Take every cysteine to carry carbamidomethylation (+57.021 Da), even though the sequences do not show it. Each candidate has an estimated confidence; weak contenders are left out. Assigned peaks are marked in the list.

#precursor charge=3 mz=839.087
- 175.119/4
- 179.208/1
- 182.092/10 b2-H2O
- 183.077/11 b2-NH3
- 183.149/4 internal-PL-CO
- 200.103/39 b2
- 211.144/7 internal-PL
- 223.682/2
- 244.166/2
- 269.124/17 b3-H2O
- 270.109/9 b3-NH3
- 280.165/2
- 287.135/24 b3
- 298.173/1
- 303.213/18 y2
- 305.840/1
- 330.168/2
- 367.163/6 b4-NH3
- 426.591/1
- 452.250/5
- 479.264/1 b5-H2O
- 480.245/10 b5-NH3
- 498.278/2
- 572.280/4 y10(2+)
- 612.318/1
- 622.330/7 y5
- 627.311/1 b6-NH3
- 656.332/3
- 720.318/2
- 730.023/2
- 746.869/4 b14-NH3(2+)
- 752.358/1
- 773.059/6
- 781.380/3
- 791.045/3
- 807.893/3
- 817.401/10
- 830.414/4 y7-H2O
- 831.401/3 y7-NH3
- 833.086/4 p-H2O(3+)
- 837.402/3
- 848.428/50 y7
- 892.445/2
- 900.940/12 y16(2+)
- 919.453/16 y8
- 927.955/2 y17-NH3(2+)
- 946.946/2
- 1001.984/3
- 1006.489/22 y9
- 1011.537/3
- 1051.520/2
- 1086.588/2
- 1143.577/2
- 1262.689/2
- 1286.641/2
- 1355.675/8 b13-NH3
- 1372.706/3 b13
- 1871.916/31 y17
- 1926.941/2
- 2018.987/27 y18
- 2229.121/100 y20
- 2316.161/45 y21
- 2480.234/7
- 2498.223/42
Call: QASPLFAPFRDAAHSAPEFGDRK, confident
Mods: none
Molecular formula: C113H167N33O33
Theoretical neutral mass: 2514.2404 Da
Intensity explained: 80%
Bond coverage: 11 of 22
Organism: Nitrososphaera viennensis
Measured neutral mass: 2514.239 Da

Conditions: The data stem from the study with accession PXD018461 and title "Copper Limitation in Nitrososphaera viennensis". Origin (species): Nitrososphaera viennensis EN76. Experimental condition: strain: EN76; material: cells; treatment: copper limitation (TETA chelator); time: 13 days; extract: TRIzol protein extract. Digestion: trypsin. Data were collected on Q Exactive Plus. Note that fragments of known charge are reported as if singly charged.